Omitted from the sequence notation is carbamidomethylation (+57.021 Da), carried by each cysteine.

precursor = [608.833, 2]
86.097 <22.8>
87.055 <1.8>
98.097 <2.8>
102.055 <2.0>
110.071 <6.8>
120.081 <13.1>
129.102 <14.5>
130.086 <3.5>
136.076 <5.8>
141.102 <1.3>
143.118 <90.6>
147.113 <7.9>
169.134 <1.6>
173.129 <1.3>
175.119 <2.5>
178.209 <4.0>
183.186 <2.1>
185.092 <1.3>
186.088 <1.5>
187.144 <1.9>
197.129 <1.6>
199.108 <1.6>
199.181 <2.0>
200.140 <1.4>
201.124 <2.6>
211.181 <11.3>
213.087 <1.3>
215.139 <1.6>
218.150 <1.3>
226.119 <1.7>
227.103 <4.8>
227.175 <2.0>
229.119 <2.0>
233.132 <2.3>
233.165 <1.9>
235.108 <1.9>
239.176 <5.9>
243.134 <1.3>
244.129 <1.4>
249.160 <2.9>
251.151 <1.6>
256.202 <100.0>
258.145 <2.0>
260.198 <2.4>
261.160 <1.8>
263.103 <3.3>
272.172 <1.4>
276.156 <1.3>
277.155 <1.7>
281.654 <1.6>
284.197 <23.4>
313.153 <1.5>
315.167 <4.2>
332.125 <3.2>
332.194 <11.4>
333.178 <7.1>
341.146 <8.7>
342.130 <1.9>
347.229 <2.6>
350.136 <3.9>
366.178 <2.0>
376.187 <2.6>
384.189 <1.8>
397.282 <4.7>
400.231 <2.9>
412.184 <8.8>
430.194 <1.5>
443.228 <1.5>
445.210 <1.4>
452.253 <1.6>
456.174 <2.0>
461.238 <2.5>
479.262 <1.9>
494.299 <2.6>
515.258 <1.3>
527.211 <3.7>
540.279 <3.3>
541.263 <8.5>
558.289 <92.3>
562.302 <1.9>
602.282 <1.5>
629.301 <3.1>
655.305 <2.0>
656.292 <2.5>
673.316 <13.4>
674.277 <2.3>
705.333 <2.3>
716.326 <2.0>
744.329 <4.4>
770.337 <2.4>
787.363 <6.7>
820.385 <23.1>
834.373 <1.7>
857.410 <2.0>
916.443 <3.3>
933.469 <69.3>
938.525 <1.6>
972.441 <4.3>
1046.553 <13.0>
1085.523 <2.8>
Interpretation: [+42.0106]-KLLDFKAPEN
Reliability: very likely, 90%
Other possibilities: [+42.0106]-KLLFDKAPEN - long shot, 5%
Calculated mass: 1215.6499 Da
Intensity explained: 70%
Backbone bonds with an ion: 5 of 9
Observed mass: 1215.651 Da
Order not fixed by the main ion series: D4-F5, A7-N10
Annotation for the leading candidate:
- immonium L/I, 86.097
- immonium N, 87.055
- immonium E, 102.055
- immonium F, 120.081
- a1, 143.118
- internal PE-CO, 199.108
- internal LL-CO, 199.181
- internal KA, 200.140
- internal LD-CO, 201.124
- internal PE, 227.103
- internal LL, 227.175
- internal LD, 229.119
- internal DF-CO, 235.108
- a2, 256.202
- internal DF, 263.103
- b2, 284.197
- y3-H2O, 341.146
- y3-NH3, 342.130
- internal LDF, 376.187
- b3, 397.282
- y4-H2O, 412.184
- y4, 430.194
- b4-H2O, 494.299
- y5-H2O, 540.279
- y5-NH3, 541.263
- y5, 558.289
- y7, 820.385
- y8-NH3, 916.443
- y8, 933.469
- y9, 1046.553

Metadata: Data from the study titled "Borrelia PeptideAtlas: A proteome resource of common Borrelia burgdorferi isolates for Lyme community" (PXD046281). Organism of origin: Borreliella burgdorferi. Sample details: run type: fraction series; strain: B31-5A4; extract: total proteome, high pH reversed-phase fractionation; fraction: fraction 14.